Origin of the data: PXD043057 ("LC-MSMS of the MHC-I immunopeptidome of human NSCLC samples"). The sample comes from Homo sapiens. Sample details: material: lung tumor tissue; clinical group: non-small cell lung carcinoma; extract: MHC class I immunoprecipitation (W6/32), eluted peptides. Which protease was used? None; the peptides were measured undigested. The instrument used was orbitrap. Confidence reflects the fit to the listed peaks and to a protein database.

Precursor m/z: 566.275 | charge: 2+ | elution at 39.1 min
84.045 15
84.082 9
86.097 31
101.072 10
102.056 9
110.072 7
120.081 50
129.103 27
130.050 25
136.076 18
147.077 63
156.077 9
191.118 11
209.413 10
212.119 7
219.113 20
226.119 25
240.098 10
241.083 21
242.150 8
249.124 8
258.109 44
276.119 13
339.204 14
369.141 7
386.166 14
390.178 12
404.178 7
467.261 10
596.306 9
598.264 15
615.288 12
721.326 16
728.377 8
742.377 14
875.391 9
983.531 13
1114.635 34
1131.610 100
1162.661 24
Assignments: 147.08 = y1+ +Q | 276.12 = y2+ +E | 404.18 = y3+ +Q | 742.38 = y6+ +PQL | 219.11 = b2+ +FA | 390.18 = b4+ +GN | 615.29 = b6+ +PQ | 728.38 = b7+ +L | 130.05 = y1-NH3+ | 258.11 = y2-H2O+ | 386.17 = y3-H2O+ | 598.26 = b6-NH3+ | 191.12 = a2+ | 226.12 = internal PQ | 242.15 = internal QL | 339.20 = internal PQL | 467.26 = internal PQLQ | 596.31 = internal PQLQE | 84.05 = imm. E-H2O | 86.10 = imm. L/I | 101.07 = imm. Q | 102.06 = imm. E | 120.08 = imm. F
Interpretation: FAGNPQLQEQ
Match probability: 0.99
Modified residues: none
Calculated mass: 1130.5356 Da
Share of listed intensity explained: 57%
Neutral mass: 1130.535 Da